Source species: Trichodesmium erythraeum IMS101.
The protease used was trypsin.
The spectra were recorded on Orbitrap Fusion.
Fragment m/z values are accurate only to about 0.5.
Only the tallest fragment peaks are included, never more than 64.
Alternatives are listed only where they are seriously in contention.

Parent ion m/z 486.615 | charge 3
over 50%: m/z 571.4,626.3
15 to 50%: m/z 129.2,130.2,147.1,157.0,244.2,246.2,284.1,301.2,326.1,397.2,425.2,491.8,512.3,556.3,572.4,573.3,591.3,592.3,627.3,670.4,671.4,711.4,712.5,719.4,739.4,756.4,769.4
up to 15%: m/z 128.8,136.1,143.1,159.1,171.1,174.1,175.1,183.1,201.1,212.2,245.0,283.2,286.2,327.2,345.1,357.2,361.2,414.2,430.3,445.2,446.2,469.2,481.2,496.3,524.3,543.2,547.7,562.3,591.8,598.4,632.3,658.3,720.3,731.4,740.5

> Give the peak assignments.
147.1  y1 +K
591.3  y5
719.4  y6 +K
512.3  b4
626.3  b5 +N
739.4  b6 +I
491.8  b8^2+ +KD
556.3  b9^2+ +E
425.2  b7-H2O^2+
598.4  a5
627.3  b5 M+1
720.3  y6 M+1
740.5  b6 M+1

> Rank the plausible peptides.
{"LRLENIKDEVTK": "very strong"}